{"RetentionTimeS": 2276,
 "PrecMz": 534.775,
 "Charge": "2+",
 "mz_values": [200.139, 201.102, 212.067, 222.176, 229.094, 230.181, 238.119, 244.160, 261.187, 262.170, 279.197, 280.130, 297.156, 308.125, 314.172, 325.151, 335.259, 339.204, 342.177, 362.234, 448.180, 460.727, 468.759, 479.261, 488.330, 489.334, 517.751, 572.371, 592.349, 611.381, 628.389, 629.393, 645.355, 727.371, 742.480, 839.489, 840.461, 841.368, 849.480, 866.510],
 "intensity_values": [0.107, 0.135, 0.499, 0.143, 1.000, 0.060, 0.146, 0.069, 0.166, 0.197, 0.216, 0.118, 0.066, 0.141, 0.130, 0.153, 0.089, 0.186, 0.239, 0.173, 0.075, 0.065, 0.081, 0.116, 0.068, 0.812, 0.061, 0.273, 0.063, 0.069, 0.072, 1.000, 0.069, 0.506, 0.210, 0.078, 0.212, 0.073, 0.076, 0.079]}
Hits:
  NNLGT[Phospho]PLQK[Label:2H(4)] | near certain, 99%
PTMs: phosphorylation on T5 and a SILAC label on K9 | Calculated mass: 1067.5314 Da | Share of listed intensity explained: 70% | Bond coverage: 4 of 8 | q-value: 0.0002 | Taxon: Homo sapiens | Order taken from the database: G4-T5, P6-L7, Q8-K9
Marked peaks: b2-NH3 (212.067); b2 (229.094); y2-H2O (261.187); y2-NH3 (262.170); y2 (279.197); b3-NH3 (325.151); int. PLQ (339.204); b3 (342.177); y4 (489.334); y5-H3PO4 (572.371); y6-H3PO4 (629.393); y6 (727.371); y7-H3PO4 (742.480); y7 (840.461)

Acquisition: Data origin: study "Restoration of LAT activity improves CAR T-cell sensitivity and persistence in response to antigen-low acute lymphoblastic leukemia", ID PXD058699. The sample analysed here came from Homo sapiens. Experimental condition: strain: Jurkat (CD22BBz CAR clone) co-incubated with NALM6; material: cells; time: 15 min co-incubation; extract: phosphopeptides (TiO2 and Fe-NTA enrichment); fraction: high pH fraction 11. Digest: trypsin. Peptides were fragmented with HCD and the spectra were recorded on Q Exactive HF-X.